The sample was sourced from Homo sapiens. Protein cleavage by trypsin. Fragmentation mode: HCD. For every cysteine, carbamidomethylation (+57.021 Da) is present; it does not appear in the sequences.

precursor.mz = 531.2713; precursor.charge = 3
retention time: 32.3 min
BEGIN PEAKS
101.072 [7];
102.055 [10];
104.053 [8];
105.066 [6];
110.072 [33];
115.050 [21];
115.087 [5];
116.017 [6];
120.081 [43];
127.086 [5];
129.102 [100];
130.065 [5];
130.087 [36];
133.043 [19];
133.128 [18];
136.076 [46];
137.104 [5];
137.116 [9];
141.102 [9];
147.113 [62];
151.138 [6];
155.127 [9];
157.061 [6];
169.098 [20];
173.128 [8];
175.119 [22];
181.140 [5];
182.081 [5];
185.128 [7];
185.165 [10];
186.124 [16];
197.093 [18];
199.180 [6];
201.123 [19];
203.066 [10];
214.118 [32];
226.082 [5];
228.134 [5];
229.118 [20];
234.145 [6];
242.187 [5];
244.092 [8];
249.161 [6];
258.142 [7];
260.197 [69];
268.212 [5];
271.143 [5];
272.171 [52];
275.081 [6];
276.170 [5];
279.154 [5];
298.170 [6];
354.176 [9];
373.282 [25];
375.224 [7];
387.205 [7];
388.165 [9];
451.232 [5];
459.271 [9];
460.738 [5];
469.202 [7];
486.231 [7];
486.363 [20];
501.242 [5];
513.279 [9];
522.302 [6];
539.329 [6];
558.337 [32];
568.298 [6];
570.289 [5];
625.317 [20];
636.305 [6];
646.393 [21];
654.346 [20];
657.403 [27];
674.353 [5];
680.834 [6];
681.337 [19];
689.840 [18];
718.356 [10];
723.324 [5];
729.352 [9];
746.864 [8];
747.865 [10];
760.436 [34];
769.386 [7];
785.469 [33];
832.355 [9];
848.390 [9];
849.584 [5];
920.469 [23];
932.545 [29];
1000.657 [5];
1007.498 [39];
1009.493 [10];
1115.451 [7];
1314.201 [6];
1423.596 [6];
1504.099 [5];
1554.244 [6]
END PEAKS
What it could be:
  [Carbamyl]-AVNEKSCNCLLLK, probability 99%
Molecular formula: C65H114N20O22S2; Matched intensity: 42%; Cleavages seen: 11 of 12; Observed mass: 1590.792 Da; Order not shown by the fragments: N3-E4
Peak labels: 147.113: y1 +K, 260.197: y2 +L, 373.282: y3 +L, 486.363: y4 +L, 646.393: y5 +C, 760.436: y6 +N, 920.469: y7 +C, 460.738: y7²⁺, 1007.498: y8 +S, 568.298: y9²⁺ +K, 689.840: y11²⁺ +NE, 115.050: b1 +[Carbamyl]-A, 214.118: b2 +V, 832.355: b7, 129.102: y1-H2O, 130.087: y1-NH3, 242.187: y2-H2O, 680.834: y11-H2O²⁺, 681.337: y11-NH3²⁺, 186.124: a2, 387.205: internal-CLL, 388.165: internal-NCL, 102.055: immonium E, 133.043: immonium C(cam)